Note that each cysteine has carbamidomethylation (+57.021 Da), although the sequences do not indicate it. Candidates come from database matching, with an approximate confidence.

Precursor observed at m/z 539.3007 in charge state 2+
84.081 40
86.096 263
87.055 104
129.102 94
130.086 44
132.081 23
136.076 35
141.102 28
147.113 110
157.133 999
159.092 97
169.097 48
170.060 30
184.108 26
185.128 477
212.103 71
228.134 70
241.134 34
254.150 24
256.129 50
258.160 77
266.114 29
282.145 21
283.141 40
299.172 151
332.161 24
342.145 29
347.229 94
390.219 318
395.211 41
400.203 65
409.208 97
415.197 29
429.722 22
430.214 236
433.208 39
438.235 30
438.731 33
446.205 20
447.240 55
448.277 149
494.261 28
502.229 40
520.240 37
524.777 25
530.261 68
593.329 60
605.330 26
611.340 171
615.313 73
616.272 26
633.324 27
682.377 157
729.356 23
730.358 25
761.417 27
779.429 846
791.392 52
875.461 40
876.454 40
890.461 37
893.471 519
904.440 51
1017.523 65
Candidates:
* AINPAYTSLK [secure]
PTMs: none | Chemical formula: C49H80N12O15 | Share of listed intensity explained: 79% | Bonds covered: 7 of 9
Fragment annotation: y1 (147.11); y3 (347.23); y4 (448.28); y5 (611.34); y6 (682.38); y7 (779.43); y7++ (390.22); y8 (893.47); y8++ (447.24); b2 (185.13); b3 (299.17); y1-H2O (129.10); y1-NH3 (130.09); y5-H2O (593.33); y7-H2O (761.42); y8-H2O (875.46); y8-NH3 (876.45); y8-H2O++ (438.24); y8-NH3++ (438.73); b3-NH3 (282.15); a2 (157.13); internal PA-CO (141.10); internal PA (169.10); internal NP-CO (184.11); internal NP (212.10); internal IN (228.13); internal NPA (283.14); internal PAY (332.16); internal PAYT (433.21); internal NPAY (446.21); internal PAYTS (520.24); internal PAYTSL (633.32); imm(K-NH3) (84.08); imm(L/I) (86.10); imm(N) (87.06); imm(Y) (136.08)

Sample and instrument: Species of origin: Prevotella intermedia ATCC 25611 = DSM 20706. Recorded for this sample: strain: ATCC 25611. Protease for the digest: trypsin. Spectrometer: Orbitrap Fusion Lumos.